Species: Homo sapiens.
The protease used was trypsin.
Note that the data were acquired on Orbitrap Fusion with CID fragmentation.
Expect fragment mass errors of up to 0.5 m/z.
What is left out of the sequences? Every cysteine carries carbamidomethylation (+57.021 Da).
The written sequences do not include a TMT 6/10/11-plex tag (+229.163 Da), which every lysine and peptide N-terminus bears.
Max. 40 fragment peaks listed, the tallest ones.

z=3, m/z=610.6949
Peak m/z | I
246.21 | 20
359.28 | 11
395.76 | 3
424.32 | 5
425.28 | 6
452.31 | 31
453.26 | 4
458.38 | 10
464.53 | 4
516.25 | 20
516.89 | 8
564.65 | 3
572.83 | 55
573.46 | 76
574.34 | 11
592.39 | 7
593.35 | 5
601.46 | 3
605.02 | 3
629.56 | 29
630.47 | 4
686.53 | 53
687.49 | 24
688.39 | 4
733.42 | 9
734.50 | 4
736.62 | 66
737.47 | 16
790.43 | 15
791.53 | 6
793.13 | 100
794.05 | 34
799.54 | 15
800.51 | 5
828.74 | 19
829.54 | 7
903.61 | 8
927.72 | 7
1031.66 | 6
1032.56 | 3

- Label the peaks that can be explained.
  y2: 246.21
y3: 359.28
y4: 458.38
y5: 573.46
y6: 686.53
y7: 799.54
y8: 927.72
y8 2+: 464.53
b4: 733.42
b5: 790.43
b6: 903.61
b6 2+: 452.31
b7: 1031.66
b7 2+: 516.25
b8 2+: 572.83
b9 2+: 629.56
b11 2+: 736.62
b12 2+: 793.13
b13 2+: 828.74
a3: 592.39
y5 iso1: 574.34
y6 iso1: 687.49
b4 iso1: 734.50
b5 iso1: 791.53
y7 iso1: 800.51
b7 iso1: 1032.56

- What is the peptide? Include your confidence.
  * NEFIGLQLLDVLAR, probability 99%